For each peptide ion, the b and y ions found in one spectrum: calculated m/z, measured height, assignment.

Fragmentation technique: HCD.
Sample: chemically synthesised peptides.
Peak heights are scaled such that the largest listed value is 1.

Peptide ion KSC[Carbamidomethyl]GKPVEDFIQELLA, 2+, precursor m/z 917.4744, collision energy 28
203.139	0.045 "y2"
216.134	0.016 "b2"
316.223	0.015 "y3"
376.165	0.020 "b3"
433.186	0.022 "b4"
443.726	0.008 "b8++"
445.266	0.014 "y4"
561.281	0.196 "b5"
573.324	0.032 "y5"
574.774	0.025 "b10++"
631.316	0.079 "b11++"
695.345	0.158 "b12++"
757.403	0.060 "b7"
759.867	0.735 "b13++"
816.409	1.000 "b14++"
872.951	0.593 "b15++"
886.445	0.049 "b8"
1001.472	0.052 "b9"
1148.541	0.031 "b10"
1261.625	0.089 "b11"
1273.667	0.011 "y11"
1389.683	0.019 "b12"
1518.726	0.009 "b13"

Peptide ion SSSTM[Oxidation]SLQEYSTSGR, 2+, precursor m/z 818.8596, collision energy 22
175.071	0.012 "b2"
175.119	0.065 "y1"
232.140	0.186 "y2"
319.172	0.272 "y3"
363.151	0.061 "b4"
420.220	0.268 "y4"
507.252	0.725 "y5"
510.186	0.204 "b5"
597.218	0.092 "b6"
637.788	0.141 "y11++"
670.315	0.566 "y6"
688.312	0.326 "y12++"
710.303	0.252 "b7"
731.828	0.554 "y13++"
775.344	0.086 "y14++"
799.358	0.686 "y7"
838.361	0.245 "b8"
927.417	1.000 "y8"
967.404	0.247 "b9"
1040.501	0.262 "y9"
1127.533	0.612 "y10"
1130.467	0.272 "b10"
1217.499	0.079 "b11"
1274.568	0.201 "y11"
1318.547	0.053 "b12"
1375.616	0.019 "y12"
1405.579	0.021 "b13"
1462.648	0.018 "y13"

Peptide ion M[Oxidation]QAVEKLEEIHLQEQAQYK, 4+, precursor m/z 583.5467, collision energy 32
147.113	1.000 "y1"
276.101	0.332 "b2"
310.176	0.372 "y2"
347.138	0.281 "b3"
438.235	0.119 "y3"
504.261	0.128 "y8++"
509.272	0.211 "y4"
572.791	0.220 "y9++"
629.327	0.360 "y15+++"
629.333	0.360 "y10++"
637.330	0.299 "y5"
662.349	0.413 "y16+++"
686.029	0.368 "y17+++"
693.854	0.162 "y11++"
758.376	0.552 "y12++"
766.373	0.378 "y6"
814.918	0.522 "y13++"
894.432	0.327 "y7"
943.486	0.520 "y15++"
1007.516	0.313 "y8"

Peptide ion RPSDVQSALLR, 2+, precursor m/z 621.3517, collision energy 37
175.119	1.000 "y1"
254.161	0.057 "b2"
278.148	0.011 "b5++"
288.203	0.063 "y2"
341.193	0.030 "b3"
342.177	0.070 "b6++"
385.693	0.101 "b7++"
401.287	0.040 "y3"
421.212	0.034 "b8++"
456.220	0.586 "b4"
472.324	0.058 "y4"
477.754	0.019 "b9++"
534.296	0.015 "b10++"
543.301	0.140 "y10++"
555.289	0.090 "b5"
559.356	0.096 "y5"
683.347	0.093 "b6"
687.415	0.132 "y6"
770.379	0.106 "b7"
786.483	0.663 "y7"
841.416	0.339 "b8"
901.510	0.106 "y8"
954.500	0.324 "b9"
988.542	0.169 "y9"
1067.584	0.165 "b10"
1085.595	0.535 "y10"

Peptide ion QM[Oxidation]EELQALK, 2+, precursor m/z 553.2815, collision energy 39
147.113	1.000 "y1"
260.197	0.488 "y2"
276.101	0.068 "b2"
331.234	0.608 "y3"
459.293	0.180 "y4"
534.186	0.026 "b4"
572.377	0.358 "y5"
647.271	0.024 "b5"
701.419	0.169 "y6"
830.462	0.312 "y7"

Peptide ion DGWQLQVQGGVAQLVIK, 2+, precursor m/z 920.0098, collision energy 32
147.113	0.267 "y1"
173.056	0.028 "b2"
260.197	0.399 "y2"
359.135	1.000 "b3"
359.265	0.280 "y3"
472.349	0.277 "y4"
487.194	0.716 "b4"
600.278	0.504 "b5"
600.408	0.184 "y5"
671.445	0.330 "y6"
728.336	0.158 "b6"
770.513	0.049 "y7"
827.405	0.121 "b7"
827.535	0.134 "y8"
884.556	0.613 "y9"
955.463	0.025 "b8"
1012.615	0.494 "y10"
1069.506	0.012 "b10"
1111.683	0.523 "y11"
1168.575	0.016 "b11"
1239.742	0.337 "y12"
1352.826	0.293 "y13"
1480.885	0.024 "y14"

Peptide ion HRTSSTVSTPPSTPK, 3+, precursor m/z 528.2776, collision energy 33
147.113	0.121 "y1"
244.166	0.114 "y2"
285.143	0.036 "b5++"
313.679	0.384 "y6++"
335.667	0.257 "b6++"
385.201	0.236 "b7++"
428.717	0.167 "b8++"
479.241	0.038 "b9++"
482.247	0.029 "b4"
529.298	0.247 "y5"
569.279	0.046 "b5"
626.351	1.000 "y6"
670.327	0.394 "b6"
670.334	0.394 "b13++"
727.398	0.154 "y7"
769.395	0.177 "b7"
814.430	0.341 "y8"
913.499	0.053 "y9"
957.475	0.110 "b9"

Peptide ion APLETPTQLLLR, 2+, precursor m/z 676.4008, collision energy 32
169.097	0.409 "b2"
175.119	0.071 "y1"
282.181	0.146 "b3"
288.203	0.040 "y2"
372.242	0.002 "y6++"
401.287	0.041 "y3"
411.224	0.189 "b4"
420.769	0.055 "y7++"
471.293	0.036 "y8++"
512.271	0.086 "b5"
514.371	0.038 "y4"
592.356	0.006 "y10++"
609.324	0.003 "b6"
640.882	0.155 "y11++"
642.430	0.028 "y5"
743.477	0.054 "y6"
838.430	0.004 "b8"
840.530	1.000 "y7"
941.578	0.488 "y8"
951.515	0.005 "b9"
1064.599	0.003 "b10"
1070.620	0.447 "y9"
1183.704	0.257 "y10"
1280.757	0.012 "y11"

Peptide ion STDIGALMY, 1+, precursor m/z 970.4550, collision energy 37
182.081	0.118 "y1"
189.087	0.177 "b2"
304.114	1.000 "b3"
313.122	0.253 "y2"
417.198	0.155 "b4"
426.206	0.082 "y3"
474.219	0.161 "b5"
545.257	0.299 "b6"
658.341	0.033 "b7"

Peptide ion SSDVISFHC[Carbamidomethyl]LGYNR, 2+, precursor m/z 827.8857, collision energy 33
175.119	0.280 "y1"
290.098	0.874 "b3"
389.167	0.553 "b4"
460.214	0.295 "y7++"
509.247	0.131 "y4"
577.264	0.296 "y9++"
622.331	0.128 "y5"
633.806	0.118 "y10++"
782.361	0.586 "y6"
784.370	0.083 "y13++"
919.420	0.595 "y7"
1066.489	0.268 "y8"
1153.521	1.000 "y9"
1266.605	0.329 "y10"

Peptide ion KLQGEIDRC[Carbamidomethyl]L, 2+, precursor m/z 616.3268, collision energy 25
132.102	0.037 "y1"
242.186	0.561 "b2"
292.133	0.148 "y2"
338.676	0.010 "y5++"
370.245	0.454 "b3"
427.266	0.045 "b4"
448.234	0.503 "y3"
470.764	0.138 "b8++"
495.737	0.248 "y8++"
550.779	0.320 "b9++"
552.279	0.194 "y9++"
556.309	0.167 "b5"
563.261	0.310 "y4"
669.393	0.090 "b6"
676.345	0.321 "y5"
784.420	0.231 "b7"
805.387	0.111 "y6"
862.409	0.821 "y7"
940.521	0.027 "b8"
990.467	1.000 "y8"
1103.551	0.626 "y9"

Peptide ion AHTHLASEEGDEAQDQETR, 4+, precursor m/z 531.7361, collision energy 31
175.119	0.180 "y1"
209.103	0.082 "b2"
276.167	0.218 "y2"
283.140	0.064 "b8+++"
388.680	0.081 "y6++"
405.209	0.198 "y3"
424.199	0.159 "y7++"
424.206	0.159 "b8++"
488.720	0.245 "y8++"
488.728	0.245 "b9++"
517.239	0.261 "b10++"
533.268	0.390 "y4"
560.294	0.110 "b5"
574.744	1.000 "y10++"
574.752	1.000 "b11++"
631.331	0.163 "b6"
639.266	0.764 "y11++"
639.273	0.764 "b12++"
639.280	0.764 "y17+++"
648.295	0.961 "y5"
674.792	0.100 "b13++"
776.353	0.323 "y6"
847.390	0.137 "y7"
847.406	0.137 "b8"
976.433	0.076 "y8"
976.448	0.076 "b9"
1148.481	0.073 "y10"
1148.497	0.073 "b11"